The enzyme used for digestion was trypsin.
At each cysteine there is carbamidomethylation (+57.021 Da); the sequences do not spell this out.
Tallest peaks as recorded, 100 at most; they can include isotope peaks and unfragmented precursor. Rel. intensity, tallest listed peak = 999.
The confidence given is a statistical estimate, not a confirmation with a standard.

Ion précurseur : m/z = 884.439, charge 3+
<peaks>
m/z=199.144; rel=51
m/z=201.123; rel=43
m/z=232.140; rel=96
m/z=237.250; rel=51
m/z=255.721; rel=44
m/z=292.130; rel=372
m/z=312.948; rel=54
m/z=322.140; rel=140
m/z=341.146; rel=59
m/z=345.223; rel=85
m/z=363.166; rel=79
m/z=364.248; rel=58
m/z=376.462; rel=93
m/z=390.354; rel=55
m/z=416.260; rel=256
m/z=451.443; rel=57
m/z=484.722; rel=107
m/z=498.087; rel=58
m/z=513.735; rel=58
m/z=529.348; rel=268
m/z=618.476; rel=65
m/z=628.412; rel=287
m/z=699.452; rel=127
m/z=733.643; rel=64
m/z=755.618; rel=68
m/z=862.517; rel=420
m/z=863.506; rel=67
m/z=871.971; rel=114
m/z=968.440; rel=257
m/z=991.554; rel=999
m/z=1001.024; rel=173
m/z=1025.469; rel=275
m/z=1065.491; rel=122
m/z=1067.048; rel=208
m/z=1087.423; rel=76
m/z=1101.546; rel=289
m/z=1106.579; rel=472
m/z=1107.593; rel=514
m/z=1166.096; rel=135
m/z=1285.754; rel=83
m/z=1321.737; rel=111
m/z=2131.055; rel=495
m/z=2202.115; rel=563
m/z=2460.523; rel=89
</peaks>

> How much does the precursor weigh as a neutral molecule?
A neutral mass of 2650.295 Da follows from (m/z − 1.00728) × 3.

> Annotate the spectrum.
- y9, 991.55
- y19, 2202.12
- y18, 2131.06
- y10, 1106.58
- y8, 862.52
- int YQ, 292.13
- y19^2, 1101.55
- y6, 628.41
- y5, 529.35
- y4, 416.26
- b3, 322.14
- y7, 699.45
- b9, 1065.49
- y15^2, 871.97
- y12, 1321.74
- y2, 232.14
- y3, 345.22
- int AYQ, 363.17

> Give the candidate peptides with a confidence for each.
SAYQAMQERHQSKDEYAVIAIGR - almost certain

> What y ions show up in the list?
y2, y3, y4, y5, y6, y7, y8, y9, y10, y12, y15, y18 and y19.

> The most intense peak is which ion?
The signal at m/z 991.554 corresponds to y9, namely the last 9 residues (EYAVIAIGR), charge 1+.